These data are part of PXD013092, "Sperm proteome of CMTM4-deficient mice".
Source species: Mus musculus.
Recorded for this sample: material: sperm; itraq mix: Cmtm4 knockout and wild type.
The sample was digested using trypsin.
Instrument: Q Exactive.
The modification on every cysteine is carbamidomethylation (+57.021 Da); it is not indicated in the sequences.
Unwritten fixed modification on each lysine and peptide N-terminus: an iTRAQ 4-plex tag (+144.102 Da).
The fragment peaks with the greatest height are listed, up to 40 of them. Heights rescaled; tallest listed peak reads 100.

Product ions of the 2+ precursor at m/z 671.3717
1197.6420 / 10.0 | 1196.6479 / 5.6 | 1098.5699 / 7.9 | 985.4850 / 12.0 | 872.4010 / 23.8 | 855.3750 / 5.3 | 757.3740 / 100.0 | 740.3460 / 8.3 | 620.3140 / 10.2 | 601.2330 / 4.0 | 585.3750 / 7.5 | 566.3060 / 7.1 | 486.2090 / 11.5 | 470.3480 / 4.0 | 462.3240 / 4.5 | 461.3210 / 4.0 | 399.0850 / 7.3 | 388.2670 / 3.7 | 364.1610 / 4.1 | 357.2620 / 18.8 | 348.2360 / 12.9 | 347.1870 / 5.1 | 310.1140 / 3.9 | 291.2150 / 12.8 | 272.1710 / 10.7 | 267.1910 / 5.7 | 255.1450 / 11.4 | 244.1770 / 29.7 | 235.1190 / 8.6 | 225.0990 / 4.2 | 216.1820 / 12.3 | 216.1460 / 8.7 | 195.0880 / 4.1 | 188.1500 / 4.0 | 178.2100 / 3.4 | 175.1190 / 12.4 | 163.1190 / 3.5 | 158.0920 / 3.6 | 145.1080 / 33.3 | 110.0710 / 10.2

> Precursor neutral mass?
First m/z − 1.00728, then × 2: 1340.729 Da.

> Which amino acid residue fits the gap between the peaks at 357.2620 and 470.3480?
For a gap of 113.0860, the match is leucine or isoleucine (L/I), with residue mass 113.0841.

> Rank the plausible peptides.
VIIN(+0.98)HGYQPR
Posterior probability: 99%

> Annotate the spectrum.
175.12 y1 | 272.17 y2 | 620.31 y5 | 757.37 y6 | 872.40 y7 | 985.49 y8 | 1098.57 y9 | 244.18 b1 | 357.26 b2 | 470.35 b3 | 585.38 b4 | 158.09 y1-NH3 | 255.15 y2-NH3 | 740.35 y6-NH3 | 855.38 y7-NH3 | 216.18 a1 | 195.09 int. HG | 310.11 int. N(+0.98)HG | 486.21 int. HGYQ | 110.07 Imm-H | 145.11 tag ion

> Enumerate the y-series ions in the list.
y1, y2, y5, y6, y7, y8 and y9.